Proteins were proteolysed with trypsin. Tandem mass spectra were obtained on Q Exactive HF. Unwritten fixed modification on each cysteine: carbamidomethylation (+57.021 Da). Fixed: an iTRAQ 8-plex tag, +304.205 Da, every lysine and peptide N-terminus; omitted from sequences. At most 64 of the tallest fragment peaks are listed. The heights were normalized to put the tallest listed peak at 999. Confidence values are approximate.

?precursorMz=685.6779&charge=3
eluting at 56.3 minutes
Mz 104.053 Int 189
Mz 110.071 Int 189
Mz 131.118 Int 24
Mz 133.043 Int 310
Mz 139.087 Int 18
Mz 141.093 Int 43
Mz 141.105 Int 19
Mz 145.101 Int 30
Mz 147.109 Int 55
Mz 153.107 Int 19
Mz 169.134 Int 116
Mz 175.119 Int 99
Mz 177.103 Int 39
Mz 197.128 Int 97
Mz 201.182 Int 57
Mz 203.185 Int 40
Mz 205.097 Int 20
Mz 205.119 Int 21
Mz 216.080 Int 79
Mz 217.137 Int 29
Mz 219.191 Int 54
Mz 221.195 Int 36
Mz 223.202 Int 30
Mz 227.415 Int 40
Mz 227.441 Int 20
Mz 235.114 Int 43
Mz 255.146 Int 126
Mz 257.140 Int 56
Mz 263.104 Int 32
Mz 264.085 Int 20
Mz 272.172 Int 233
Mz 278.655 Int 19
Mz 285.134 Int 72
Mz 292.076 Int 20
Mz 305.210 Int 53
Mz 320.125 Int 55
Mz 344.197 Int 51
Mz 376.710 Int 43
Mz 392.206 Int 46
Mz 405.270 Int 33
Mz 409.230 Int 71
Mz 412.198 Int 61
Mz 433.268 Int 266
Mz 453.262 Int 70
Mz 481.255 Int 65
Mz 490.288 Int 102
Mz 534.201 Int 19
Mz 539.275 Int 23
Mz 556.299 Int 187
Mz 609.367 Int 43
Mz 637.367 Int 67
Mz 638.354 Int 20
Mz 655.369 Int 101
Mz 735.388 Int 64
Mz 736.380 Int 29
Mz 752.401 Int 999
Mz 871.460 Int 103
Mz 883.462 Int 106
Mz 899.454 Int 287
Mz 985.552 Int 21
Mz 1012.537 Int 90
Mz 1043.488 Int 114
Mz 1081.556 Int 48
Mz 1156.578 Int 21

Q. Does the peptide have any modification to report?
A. None to report.

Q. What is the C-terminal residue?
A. Arginine [R].

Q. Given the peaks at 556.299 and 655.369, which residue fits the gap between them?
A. A difference of 99.070 is observed; it matches valine (V), residue mass 99.068.

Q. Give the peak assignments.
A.
y1+ +R	175.12
y2+ +P	272.17
y3+ +H	409.23
y3++	205.12
y4+ +F	556.30
y4++	278.66
y5+ +V	655.37
y6++ +P	376.71
y7+ +M	883.46
y8+ +C	1043.49
y9+ +L	1156.58
b1+ +Q	433.27
b2+ +G	490.29
b3+ +F	637.37
b4+ +D	752.40
b5+ +F	899.45
b6+ +L	1012.54
y2-NH3+	255.15
y3-NH3+	392.21
y4-NH3+	539.28
y6-NH3+	735.39
a1+	405.27
a3+	609.37
a5+	871.46
internal-PV-CO	169.13
internal-GF-CO	177.10
internal-PV	197.13
internal-GF	205.10
internal-FH-CO	257.14
internal-FD	263.10
internal-CM-CO	264.09
internal-FH	285.13
internal-CM	292.08
internal-GFD	320.13
internal-PVF	344.20
internal-PVFH	481.26
immonium M	104.05
immonium H	110.07
immonium C(cam)	133.04
intact tag	305.21

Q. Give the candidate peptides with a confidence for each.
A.
  QGFDFLCMPVFHPR: secure

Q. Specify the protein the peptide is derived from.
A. Protein arginine N-methyltransferase 5 (PRMT5, A0A452EY08), residues 36 to 49; the same sequence is also encoded elsewhere (other genes: 1).

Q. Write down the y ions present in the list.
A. y1, y2, y3, y4, y5, y6, y7, y8 and y9.